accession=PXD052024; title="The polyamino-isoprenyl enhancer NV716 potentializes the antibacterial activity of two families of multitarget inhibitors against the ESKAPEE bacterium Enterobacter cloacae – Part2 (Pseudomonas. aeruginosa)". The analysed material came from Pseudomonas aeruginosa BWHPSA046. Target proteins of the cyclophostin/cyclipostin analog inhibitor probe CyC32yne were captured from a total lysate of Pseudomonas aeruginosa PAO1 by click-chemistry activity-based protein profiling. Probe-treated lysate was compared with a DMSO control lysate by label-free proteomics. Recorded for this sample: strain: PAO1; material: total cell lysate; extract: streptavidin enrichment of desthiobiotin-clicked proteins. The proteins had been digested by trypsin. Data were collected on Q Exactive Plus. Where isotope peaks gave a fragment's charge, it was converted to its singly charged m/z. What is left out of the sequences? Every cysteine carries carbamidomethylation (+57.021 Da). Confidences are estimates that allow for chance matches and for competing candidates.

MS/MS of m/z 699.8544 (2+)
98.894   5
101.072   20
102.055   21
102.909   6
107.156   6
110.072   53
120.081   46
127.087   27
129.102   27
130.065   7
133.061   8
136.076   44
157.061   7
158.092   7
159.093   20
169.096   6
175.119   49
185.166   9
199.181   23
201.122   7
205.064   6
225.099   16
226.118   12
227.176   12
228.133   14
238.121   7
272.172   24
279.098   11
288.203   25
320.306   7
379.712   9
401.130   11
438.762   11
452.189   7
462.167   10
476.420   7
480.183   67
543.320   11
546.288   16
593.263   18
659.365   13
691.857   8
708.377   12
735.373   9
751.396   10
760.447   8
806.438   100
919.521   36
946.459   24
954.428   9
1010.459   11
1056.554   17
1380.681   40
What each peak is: 101.072 [immonium Q] | 102.055 [immonium E] | 110.072 [immonium H] | 120.081 [immonium F] | 157.061 [b1] | 158.092 [y1-NH3] | 175.119 [y1] | 288.203 [y2] | 452.189 [a4] | 462.167 [b4-H2O] | 480.183 [b4] | 546.288 [y4] | 593.263 [b5] | 659.365 [y5] | 806.438 [y6] | 919.521 [y7]
Suggested sequence: [Formyl]-QADHIFIEELR, 90%
Modifications: formylation on the N-terminus
Calculated monoisotopic mass: 1397.6939 Da
Intensity explained: 50%
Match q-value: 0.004
From protein: GMP synthase [glutamine-hydrolyzing] (guaA, Q9HXM6)
Order taken from the database: A2-H4